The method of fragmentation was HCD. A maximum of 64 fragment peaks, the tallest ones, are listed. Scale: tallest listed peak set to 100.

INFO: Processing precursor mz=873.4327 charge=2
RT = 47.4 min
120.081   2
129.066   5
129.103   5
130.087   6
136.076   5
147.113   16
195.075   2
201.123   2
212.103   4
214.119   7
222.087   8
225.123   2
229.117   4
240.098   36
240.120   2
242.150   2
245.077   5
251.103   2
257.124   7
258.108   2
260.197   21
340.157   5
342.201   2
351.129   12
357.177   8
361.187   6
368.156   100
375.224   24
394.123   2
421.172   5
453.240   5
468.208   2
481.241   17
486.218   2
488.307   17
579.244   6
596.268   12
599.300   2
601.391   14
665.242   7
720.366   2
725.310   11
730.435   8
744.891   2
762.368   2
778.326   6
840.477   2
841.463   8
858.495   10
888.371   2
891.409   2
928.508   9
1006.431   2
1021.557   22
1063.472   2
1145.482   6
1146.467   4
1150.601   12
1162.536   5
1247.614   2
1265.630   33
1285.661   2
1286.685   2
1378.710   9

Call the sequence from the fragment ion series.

Precursor (2+) at m/z 873.4327: neutral mass 1744.851 Da.

y series (read from the C-terminus; start 19.018, water plus a proton):
y1 147.113: +128.095 = K
y2 260.197: +113.084 = L/I
y3 375.224: +115.027 = D
y4 488.307: +113.083 = L/I
y5 601.391: +113.084 = L/I
y6 730.435: +129.044 = E
y7 858.495: +128.060 = Q
y8 1021.557: +163.062 = Y
y9 1150.601: +129.044 = E
y10 1265.630: +115.029 = D
y11 1378.710: +113.080 = L/I
From the final y ion to the whole peptide (MH+): 367.15 = a gap, not read here

b ladder, read from the N-terminal end, beginning with a proton (1.007):
b 240.098: +239.091 = a gap, not read here
b 368.156: +128.058 = Q
b 481.241: +113.085 = L/I
b 596.268: +115.027 = D
b 725.310: +129.042 = E
b 888.371: +163.061 = Y
b 1145.482: +257.111 = tentatively A + W, or E + Q, order unknown

Putting the steps together: [239.091 Da]QLDEYQELLDLK. This is not a full sequence. L stands for leucine or isoleucine, which have the same mass.

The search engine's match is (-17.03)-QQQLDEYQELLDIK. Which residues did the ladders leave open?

(-17.03)-QQ accounts for the 239.091 gap (calc. 239.091).
Its calculated mass is 1744.852 Da, and the precursor gives 1744.851.

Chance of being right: 0.99
Peaks accounted for: y1-H2O = 129.103, y1-NH3 = 130.087, imm Y = 136.076, y1 = 147.113, internal LD-CO = 201.123, a2 = 212.103, b2-H2O = 222.087, internal LD = 229.117, b2 = 240.098, internal QL = 242.150, internal DE = 245.077, internal QQ = 257.124, internal QE = 258.108, y2 = 260.197, internal LLD = 342.201, b3-NH3 = 351.129, internal QLD = 357.177, b3 = 368.156, y3 = 375.224, internal EYQ = 421.172, b4 = 481.241, internal QLDE = 486.218, y4 = 488.307, b5-NH3 = 579.244, b5 = 596.268, y5 = 601.391, b6 = 725.310, y6 = 730.435, y7-H2O = 840.477, y7-NH3 = 841.463, y7 = 858.495, b7 = 888.371, y8 = 1021.557, b9 = 1145.482, y9 = 1150.601, y10-H2O = 1247.614, y10 = 1265.630, y11 = 1378.710